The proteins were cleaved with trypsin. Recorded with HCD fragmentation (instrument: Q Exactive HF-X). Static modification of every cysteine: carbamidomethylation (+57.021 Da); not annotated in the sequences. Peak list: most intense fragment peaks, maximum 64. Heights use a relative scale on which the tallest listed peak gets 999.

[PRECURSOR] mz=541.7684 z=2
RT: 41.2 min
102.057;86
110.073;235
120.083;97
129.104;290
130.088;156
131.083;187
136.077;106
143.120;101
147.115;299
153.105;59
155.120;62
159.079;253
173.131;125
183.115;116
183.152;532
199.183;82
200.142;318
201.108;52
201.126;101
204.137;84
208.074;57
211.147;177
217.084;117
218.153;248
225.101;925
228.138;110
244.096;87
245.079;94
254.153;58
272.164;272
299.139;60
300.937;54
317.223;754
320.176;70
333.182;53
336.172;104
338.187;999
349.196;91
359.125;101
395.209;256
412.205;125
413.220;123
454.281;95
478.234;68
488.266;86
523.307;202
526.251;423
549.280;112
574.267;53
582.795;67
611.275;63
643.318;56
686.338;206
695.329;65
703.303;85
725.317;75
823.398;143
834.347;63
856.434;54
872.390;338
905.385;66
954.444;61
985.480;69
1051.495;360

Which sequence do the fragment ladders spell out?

Neutral mass 1081.522 Da (precursor m/z 541.7684, 2+).

y series (read from the C-terminus; start 19.018, water plus a proton):
y1 147.115: +128.097 = K
y2 218.153: +71.038 = A
y3 333.182: +115.029 = D
y5 611.275: +278.093 = maybe D + Y, or F + M, or M + M(+15.99); order not shown
y6 725.317: +114.042 = N
y7 872.390: +147.073 = F
y8 985.480: +113.090 = L/I
The whole peptide (MH+) lies 97.05 above the last y ion, matching P

From these steps alone: PLFN[gap 278.093]DAK. Read L as L or I.

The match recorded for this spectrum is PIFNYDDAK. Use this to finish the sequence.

278.093: YD, 278.090 by calculation
Total: 1081.508 Da calculated, 1081.522 Da from the precursor.

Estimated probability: 99%
Peak assignments: y1 147.12, y2 218.15, y3 333.18, y5 611.28, y6 725.32, y7 872.39, y8 985.48, b2 211.15, y1-H2O 129.10, y1-NH3 130.09, y2-H2O 200.14, y2-NH3 201.13, a2 183.15, Imm-F 120.08, Imm-Y 136.08